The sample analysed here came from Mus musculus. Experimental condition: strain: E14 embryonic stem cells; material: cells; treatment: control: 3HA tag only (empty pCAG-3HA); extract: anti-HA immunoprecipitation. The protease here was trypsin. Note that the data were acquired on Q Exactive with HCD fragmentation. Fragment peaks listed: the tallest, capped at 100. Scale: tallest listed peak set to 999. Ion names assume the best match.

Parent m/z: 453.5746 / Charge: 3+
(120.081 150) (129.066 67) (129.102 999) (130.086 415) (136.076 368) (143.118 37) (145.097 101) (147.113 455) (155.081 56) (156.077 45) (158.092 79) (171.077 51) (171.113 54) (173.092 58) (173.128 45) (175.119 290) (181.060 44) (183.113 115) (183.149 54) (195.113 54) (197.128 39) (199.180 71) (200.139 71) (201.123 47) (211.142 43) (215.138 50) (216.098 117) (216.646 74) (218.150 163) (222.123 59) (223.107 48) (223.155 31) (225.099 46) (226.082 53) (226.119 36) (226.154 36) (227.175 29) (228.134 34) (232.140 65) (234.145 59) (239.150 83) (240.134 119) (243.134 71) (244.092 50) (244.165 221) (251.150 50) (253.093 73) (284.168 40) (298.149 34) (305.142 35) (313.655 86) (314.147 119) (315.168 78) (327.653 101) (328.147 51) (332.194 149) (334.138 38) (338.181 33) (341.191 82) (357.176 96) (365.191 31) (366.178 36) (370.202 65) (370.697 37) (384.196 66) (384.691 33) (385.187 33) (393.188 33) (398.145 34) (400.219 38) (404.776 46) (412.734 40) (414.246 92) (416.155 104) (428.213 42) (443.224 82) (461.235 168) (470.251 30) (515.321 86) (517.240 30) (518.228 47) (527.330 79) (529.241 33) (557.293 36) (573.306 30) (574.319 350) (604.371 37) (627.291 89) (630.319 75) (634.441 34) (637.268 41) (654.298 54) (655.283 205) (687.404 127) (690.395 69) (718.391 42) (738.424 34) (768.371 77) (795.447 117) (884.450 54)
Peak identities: 147.113 (y1 +K), 218.150 (y2 +A), 332.194 (y3 +N), 461.235 (y4 +E), 574.319 (y5 +L), 687.404 (y6 +L), 412.734 (y7^2 +H), 470.251 (y8^2 +D), 129.102 (y1-H2O), 130.086 (y1-NH3), 200.139 (y2-H2O), 201.123 (y2-NH3), 315.168 (y3-NH3), 443.224 (y4-H2O), 557.293 (y5-NH3), 239.150 (b2-H2O), 240.134 (b2-NH3), 120.081 (b2-H2O^2), 517.240 (b4-H2O), 518.228 (b4-NH3), 654.298 (b5-H2O), 655.283 (b5-NH3), 327.653 (b5-H2O^2), 328.147 (b5-NH3^2), 768.371 (b6-NH3), 384.196 (b6-H2O^2), 384.691 (b6-NH3^2), 357.176 (internal LEN), 366.178 (internal DHL), 416.155 (internal YDH), 428.213 (internal LENA), 529.241 (internal YDHL), 136.076 (imm Y)
Hits: {"QKYDHLLENAK": "99%"}
Modified residues: none | Molecular formula: C60H95N17O19 | Calculated monoisotopic mass: 1357.6990 Da | Explained intensity: 54% | Backbone bonds with an ion: 8 of 10 | Residues the ladder does not order: Q1-Y3